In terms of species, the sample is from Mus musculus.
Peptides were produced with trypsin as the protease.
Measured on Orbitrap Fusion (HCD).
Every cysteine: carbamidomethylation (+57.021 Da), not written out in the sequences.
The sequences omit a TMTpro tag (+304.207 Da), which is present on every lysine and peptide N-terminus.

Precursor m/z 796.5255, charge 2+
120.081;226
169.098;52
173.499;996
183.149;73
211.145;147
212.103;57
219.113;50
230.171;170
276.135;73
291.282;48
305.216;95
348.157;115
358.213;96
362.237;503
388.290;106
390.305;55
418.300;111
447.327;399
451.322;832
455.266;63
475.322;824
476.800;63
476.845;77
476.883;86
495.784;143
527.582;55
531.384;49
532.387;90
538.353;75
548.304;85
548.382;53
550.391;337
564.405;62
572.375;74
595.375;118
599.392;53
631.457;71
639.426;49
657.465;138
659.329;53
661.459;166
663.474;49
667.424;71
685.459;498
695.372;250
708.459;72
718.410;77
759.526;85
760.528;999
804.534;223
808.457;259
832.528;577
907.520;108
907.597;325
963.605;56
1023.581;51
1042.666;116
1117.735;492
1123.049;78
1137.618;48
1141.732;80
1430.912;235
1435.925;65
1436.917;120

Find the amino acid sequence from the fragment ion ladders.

A precursor at m/z 796.5255 with charge 2+ means a neutral mass of 1591.036 Da.

y ladder (C-terminus first), start = water + proton (19.018):
y1 451.322: +432.304 = K(+304.21)
y2 550.391: +99.069 = V
y3 663.474: +113.083 = L/I
y4 760.528: +97.054 = P
y5 907.597: +147.069 = F
y7 1117.735: +210.138 = a gap, perhaps L/I + P
Gap between the last y ion and the whole peptide (MH+): 474.31 = a gap, perhaps A + V, or G + L/I, after taking off the terminal +304.21

The b series goes from the N-terminus, and its starting value is a proton (1.007):
b1 362.237: +361.230 = G with the terminal +304.21
b2 475.322: +113.085 = L/I
b3 572.375: +97.053 = P
b4 685.459: +113.084 = L/I
b5 832.528: +147.069 = F
b7 1042.666: +210.138 = a gap, perhaps L/I + P
b8 1141.732: +99.066 = V
Mass difference, last b ion to MH+ minus H2O: 432.30 = K(+304.21)

The matched peptide is GLPLFPLVK, calculated mass 1591.036 Da. The steps do not tell L from I, so the letters chosen there are not shown by the ladders.

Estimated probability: 99%
Assigned peaks: 120.081 imm. F; 183.149 internal-LP-28; 211.145 internal-LP; 305.216 cleaved tag; 358.213 internal-PLF; 362.237 b1; 447.327 a2; 451.322 y1; 455.266 internal-PLFP; 475.322 b2; 550.391 y2; 572.375 b3; 657.465 a4; 663.474 y3; 667.424 internal-PLFPLV; 685.459 b4; 760.528 y4; 804.534 a5; 832.528 b5; 907.597 y5; 1042.666 b7; 1117.735 y7; 1141.732 b8